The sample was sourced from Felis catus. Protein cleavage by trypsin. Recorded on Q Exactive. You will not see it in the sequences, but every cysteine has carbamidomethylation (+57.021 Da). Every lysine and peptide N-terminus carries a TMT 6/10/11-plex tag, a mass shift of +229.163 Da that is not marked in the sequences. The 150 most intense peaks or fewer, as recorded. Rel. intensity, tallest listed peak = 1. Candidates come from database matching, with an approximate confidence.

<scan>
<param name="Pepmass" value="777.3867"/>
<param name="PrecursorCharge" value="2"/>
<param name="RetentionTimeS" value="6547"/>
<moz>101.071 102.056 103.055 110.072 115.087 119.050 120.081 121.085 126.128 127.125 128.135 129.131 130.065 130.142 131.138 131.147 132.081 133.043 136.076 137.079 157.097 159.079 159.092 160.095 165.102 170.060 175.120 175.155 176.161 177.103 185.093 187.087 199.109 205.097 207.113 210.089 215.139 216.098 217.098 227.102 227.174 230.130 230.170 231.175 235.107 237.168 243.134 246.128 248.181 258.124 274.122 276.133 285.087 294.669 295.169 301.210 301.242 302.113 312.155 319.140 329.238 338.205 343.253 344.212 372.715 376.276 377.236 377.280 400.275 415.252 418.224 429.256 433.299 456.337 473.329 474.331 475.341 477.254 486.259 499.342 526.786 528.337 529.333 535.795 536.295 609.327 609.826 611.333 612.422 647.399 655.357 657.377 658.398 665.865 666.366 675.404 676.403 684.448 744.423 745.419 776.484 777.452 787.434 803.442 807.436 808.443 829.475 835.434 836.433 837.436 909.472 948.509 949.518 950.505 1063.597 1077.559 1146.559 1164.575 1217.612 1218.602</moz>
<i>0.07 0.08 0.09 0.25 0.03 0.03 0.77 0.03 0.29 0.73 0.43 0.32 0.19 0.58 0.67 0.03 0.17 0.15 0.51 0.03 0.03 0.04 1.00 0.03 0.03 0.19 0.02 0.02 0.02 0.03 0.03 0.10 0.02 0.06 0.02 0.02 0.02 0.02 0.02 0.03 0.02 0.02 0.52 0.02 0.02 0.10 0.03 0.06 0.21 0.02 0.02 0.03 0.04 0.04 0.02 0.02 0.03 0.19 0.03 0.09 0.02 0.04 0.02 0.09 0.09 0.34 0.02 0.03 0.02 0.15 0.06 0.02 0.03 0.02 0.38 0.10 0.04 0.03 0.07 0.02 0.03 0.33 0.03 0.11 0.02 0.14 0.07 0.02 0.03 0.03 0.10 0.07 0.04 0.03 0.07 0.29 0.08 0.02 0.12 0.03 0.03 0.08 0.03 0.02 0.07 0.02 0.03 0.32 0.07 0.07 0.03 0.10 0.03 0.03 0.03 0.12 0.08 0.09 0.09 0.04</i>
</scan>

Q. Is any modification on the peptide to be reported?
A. No, nothing to report.

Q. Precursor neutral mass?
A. Computed: 1552.759 Da. Method: (m/z − 1.00728) × 2.

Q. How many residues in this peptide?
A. Number of residues: 11.

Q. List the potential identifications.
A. NALFCLESAWN [99%]

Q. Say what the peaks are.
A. 319.14 y2; 344.21 b1; 415.25 b2; 528.34 b3; 675.40 b4; 835.43 b5; 948.51 b6; 1077.56 b7; 1164.58 b8; 302.11 y2-17; 1146.56 b8-18; 1217.61 b9-18; 807.44 a5; 102.06 Imm-E; 120.08 Imm-F; 133.04 Imm-C(cam); 159.09 Imm-W; 230.17 intact tag; 126.13 reporter; 127.13 reporter; 128.14 reporter; 129.13 reporter; 130.14 reporter; 131.14 reporter; 131.15 reporter; 121.09 Imm-F isotope; 160.10 Imm-W isotope; 231.18 intact tag isotope; 676.40 b4 isotope; 808.44 a5 isotope; 836.43 b5 isotope; 837.44 b5 2nd isotope; 949.52 b6 isotope

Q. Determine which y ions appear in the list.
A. y2.

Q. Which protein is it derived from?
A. Alpha-2-macroglobulin (A2M, A0ABI7YCN6), residues 1113 to 1123.